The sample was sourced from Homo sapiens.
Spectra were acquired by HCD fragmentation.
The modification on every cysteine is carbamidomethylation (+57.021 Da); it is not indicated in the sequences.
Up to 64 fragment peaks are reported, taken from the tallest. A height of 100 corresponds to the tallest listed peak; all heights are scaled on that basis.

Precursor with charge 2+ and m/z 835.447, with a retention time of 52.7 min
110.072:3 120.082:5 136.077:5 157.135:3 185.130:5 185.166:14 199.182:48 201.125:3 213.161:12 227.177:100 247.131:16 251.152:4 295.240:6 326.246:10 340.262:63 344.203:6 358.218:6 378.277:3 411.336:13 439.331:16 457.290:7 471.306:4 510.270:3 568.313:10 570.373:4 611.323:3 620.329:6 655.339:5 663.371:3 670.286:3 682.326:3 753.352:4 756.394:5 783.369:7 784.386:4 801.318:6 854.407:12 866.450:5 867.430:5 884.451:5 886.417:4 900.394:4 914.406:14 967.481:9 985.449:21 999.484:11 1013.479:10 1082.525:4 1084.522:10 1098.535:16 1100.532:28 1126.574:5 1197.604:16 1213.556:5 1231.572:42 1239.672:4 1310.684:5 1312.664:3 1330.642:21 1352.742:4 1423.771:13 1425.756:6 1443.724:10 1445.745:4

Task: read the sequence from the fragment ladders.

For precursor m/z 835.447 and charge 2+: neutral mass 1668.879 Da.

The y ions, taken from the C-terminus, build up from water plus a proton (19.018):
y2 247.131: +228.113 = a gap that could be D + L/I, or E + V, or M + P
y? 568.313: +321.182 = a gap, not read here
y? 756.394: +188.081 = a gap that could be G + M, or S + T
y? 884.451: +128.057 = Q
y? 999.484: +115.033 = D
y? 1100.532: +101.048 = T
y? 1231.572: +131.040 = M
y? 1330.642: +99.070 = V
y? 1443.724: +113.082 = L/I
From the end of the y ladder to the whole peptide (MH+): 226.16 = perhaps L/I + L/I

b series, read from the N-terminus, starting from a proton (1.007):
b2 227.177: +226.170 = perhaps L/I + L/I
b3 340.262: +113.085 = L/I
b4 439.331: +99.069 = V
b5 570.373: +131.042 = M
b? 1352.742: +782.369 = a gap, not read here
b? 1423.771: +71.029 = A
Subtracting water and the last b ion from MH+: 228.11 = a gap that could be D + L/I, or E + V, or M + P, or N + N

Joining the ladders at b 1352.742 and y 568.313: 250.16 = a gap that could be H + L/I

Result: (226.170 Da)LVMTDQ(188.081 Da)(250.16 Da)A(228.113 Da), incomplete where a mass is shown. Any L could be I.

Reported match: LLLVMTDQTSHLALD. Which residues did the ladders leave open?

LL accounts for the 226.170 gap (calc. 226.168).
TS accounts for the 188.081 gap (calc. 188.080).
HL accounts for the 250.16 gap (calc. 250.143).
LD accounts for the 228.113 gap (calc. 228.111).
Total: 1668.876 Da calculated, 1668.879 Da from the precursor.

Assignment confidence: 99%
What each peak is: b2 (227.177); b3 (340.262); a2 (199.182); y11 (1231.572); y10 (1100.532); y12 (1330.642); b4 (439.331); y2 (247.131); LV-CO internal (185.166); b13 (1423.771); a4 (411.336); LV internal (213.161); y9 (999.484); y13 (1443.724); LLV internal (326.246); y5 (568.313); LLVM internal (457.290); b11²⁺ (620.329); LVM internal (344.203); y7 (756.394); y8-H2O (866.450); LA internal (185.130); y8 (884.451); y11-H2O (1213.556); y8-NH3 (867.430); b5 (570.373); b12 (1352.742); y10-H2O (1082.525); HL internal (251.152); Imm-H (110.072); b11-H2O²⁺ (611.323); LA-CO internal (157.135)